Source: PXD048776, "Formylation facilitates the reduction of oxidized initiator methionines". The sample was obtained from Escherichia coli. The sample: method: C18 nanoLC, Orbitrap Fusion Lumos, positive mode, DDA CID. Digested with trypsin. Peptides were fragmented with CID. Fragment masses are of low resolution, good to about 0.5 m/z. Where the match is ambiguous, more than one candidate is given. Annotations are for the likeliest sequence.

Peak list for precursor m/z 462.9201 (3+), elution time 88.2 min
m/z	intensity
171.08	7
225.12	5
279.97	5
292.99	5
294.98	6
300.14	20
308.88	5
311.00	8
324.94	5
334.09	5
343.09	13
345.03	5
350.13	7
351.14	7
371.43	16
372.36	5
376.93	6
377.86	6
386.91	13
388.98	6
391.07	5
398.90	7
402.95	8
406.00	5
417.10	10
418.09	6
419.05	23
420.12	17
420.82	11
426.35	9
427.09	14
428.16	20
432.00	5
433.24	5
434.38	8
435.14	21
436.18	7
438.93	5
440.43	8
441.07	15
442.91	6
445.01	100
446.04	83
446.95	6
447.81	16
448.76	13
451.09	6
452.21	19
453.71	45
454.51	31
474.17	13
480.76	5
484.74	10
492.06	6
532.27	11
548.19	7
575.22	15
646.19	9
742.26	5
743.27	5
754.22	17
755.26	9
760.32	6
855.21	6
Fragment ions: {"b4-H2O": 417.10, "y3": 419.05, "b8(2+)": 428.16, "b4": 435.14, "b4+i": 436.18, "b9(2+)": 484.74, "y4": 532.27, "b5": 548.19, "b7": 742.26}
Proposed peptide: TADM[+15.9949]IPPLLFPR [0.90]
Elemental formula: C64H103N15O17S
Backbone bonds with an ion: 5 of 11
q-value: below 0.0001